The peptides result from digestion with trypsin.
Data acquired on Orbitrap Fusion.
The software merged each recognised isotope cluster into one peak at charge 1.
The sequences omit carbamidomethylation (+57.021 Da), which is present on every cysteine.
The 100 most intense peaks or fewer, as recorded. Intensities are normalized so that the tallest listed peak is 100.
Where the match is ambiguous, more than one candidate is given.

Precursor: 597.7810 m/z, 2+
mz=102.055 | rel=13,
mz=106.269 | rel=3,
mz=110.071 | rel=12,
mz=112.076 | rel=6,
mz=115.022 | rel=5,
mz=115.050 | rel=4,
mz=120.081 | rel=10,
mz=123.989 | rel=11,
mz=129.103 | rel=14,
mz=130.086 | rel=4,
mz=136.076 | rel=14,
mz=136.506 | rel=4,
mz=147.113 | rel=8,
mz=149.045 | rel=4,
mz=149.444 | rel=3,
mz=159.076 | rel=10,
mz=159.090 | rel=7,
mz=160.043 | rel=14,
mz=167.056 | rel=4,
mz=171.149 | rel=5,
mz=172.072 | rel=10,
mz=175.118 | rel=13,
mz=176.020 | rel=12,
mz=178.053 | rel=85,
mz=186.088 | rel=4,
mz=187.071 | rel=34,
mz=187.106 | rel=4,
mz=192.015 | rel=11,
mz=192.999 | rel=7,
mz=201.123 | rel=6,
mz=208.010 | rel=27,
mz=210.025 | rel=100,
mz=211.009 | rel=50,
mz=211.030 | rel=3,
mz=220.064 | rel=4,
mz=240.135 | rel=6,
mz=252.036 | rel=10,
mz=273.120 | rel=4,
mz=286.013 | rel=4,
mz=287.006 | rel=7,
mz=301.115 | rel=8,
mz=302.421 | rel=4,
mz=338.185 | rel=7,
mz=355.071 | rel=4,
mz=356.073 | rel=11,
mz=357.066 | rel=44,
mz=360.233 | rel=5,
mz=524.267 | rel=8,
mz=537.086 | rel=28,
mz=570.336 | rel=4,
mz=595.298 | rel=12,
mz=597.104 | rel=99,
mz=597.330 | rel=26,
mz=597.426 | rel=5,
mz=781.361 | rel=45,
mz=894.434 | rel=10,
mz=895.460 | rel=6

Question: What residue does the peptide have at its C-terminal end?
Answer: Arginine, R.

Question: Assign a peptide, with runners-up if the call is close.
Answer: GGGELGEAWYR
Est. probability: 99%

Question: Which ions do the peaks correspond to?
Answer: 175.12 -> y1, 338.19 -> y2, 524.27 -> y3, 595.30 -> y4, 781.36 -> y6, 894.43 -> y7, 115.05 -> b2, 172.07 -> b3, 301.12 -> b4, 273.12 -> a4, 102.06 -> immonium E, 136.08 -> immonium Y, 159.09 -> immonium W

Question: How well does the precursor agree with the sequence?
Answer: Error in ppm: +0.8 (calculated m/z 597.7805).

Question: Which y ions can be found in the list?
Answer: y1, y2, y3, y4, y6 and y7.

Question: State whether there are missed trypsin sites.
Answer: Zero.

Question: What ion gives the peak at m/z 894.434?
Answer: The peak at m/z 894.434 is the ion y7, which here means the last 7 residues (LGEAWYR), charge 1+.